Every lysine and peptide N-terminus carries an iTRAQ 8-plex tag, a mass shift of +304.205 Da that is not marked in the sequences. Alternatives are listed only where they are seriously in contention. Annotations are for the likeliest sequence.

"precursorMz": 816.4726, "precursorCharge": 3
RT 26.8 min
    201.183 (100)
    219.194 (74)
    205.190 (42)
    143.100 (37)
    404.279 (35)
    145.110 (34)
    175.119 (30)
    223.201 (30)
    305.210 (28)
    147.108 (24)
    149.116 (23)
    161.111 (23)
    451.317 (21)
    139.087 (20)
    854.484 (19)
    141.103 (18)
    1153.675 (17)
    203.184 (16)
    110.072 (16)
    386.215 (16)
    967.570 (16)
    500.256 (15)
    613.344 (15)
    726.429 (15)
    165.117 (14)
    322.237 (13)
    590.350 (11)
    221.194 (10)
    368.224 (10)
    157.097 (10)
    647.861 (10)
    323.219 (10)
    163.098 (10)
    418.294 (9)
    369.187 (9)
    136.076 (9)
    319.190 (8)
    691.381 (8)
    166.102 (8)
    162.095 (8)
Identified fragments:
175.12 y1
386.22 y3
500.26 y4
613.34 y5
726.43 y6
854.48 y7
967.57 y8
1153.68 y10
404.28 b1
590.35 b5++
647.86 b6++
691.38 b7++
369.19 y3-NH3
Call: VKNNDDSVIQLLNPNR 0.90
Modified residues: only the fixed ones | Molecular formula: C91[13C]14H179N31[15N]2O33 | Precursor error: +8.4 ppm | Residues whose order the peaks leave open: K2-D5, P14-N15

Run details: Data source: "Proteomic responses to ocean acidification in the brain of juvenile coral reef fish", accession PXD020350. Sampled organism(s): Acanthochromis polyacanthus. Sample details: material: whole brain; time: juvenile, 5 weeks old; extract: protein, tryptic peptides, SCX fractionated; mixed channels: control and elevated CO2 (short-term, long-term, inter-generational) for sensitive and tolerant parental phenotypes. Protein digestion was performed with trypsin. Instrument = Q Exactive HF.